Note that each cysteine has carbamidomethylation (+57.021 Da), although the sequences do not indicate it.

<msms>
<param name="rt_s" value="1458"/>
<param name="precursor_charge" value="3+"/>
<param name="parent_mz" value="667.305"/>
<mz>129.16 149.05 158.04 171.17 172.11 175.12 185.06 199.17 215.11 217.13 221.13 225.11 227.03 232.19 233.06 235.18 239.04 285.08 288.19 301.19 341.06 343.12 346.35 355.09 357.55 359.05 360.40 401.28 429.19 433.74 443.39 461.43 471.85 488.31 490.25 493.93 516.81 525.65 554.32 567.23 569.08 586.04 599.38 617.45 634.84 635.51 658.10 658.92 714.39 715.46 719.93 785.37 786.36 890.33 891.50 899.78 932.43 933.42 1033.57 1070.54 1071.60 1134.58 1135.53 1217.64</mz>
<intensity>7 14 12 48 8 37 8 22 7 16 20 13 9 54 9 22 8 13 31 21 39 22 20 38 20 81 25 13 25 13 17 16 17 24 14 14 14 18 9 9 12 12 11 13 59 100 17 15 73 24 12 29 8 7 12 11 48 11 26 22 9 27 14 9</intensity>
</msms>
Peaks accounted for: [(175.12, "y1 +R"), (359.05, "y3 +SP"), (488.31, "y4 +E"), (617.45, "y5 +E"), (714.39, "y6 +P"), (785.37, "y7 +A"), (932.43, "y8 +F"), (1033.57, "y9 +T"), (1134.58, "y10 +T"), (235.18, "b2 +HP"), (360.40, "b6(2+)"), (433.74, "b7(2+) +M[Oxidation]"), (217.13, "b2-18"), (634.84, "b11-18(2+)"), (554.32, "a5"), (599.38, "b10-18(2+) or y5-18"), (715.46, "y6 M+1"), (786.36, "y7 M+1"), (933.42, "y8 M+1"), (1135.53, "y10 M+1")]
Proposed peptide: HPVTM[Oxidation]HM[Oxidation]TTFAPEESPR
Estimated probability: 0.99
PTMs: oxidation on M5 and oxidation on M7; Theoretical neutral mass: 1998.8928 Da; Share of listed intensity explained: 40%; Backbone bonds with an ion: 11 of 16; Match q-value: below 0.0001; Source protein: tRNA-dihydrouridine synthase (MSMEG_5774, A0R4B5); Position in protein: 70-86; Species: Mycolicibacterium smegmatis; Observed mass: 1998.893 Da; Residues whose order the peaks leave open: H1-P2, V3-H6, S15-P16

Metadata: Sample organism: Mycolicibacterium smegmatis. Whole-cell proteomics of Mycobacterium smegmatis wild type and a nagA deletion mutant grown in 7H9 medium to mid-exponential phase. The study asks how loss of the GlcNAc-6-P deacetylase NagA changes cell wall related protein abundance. Sample details: material: whole cells; medium: Middlebrook 7H9; time: mid-exponential phase (OD600 0.8); genotype: wild type. Digestion was done with trypsin. Which instrument? Orbitrap Fusion. Fragments were measured at unit resolution, so match them within 0.5 m/z.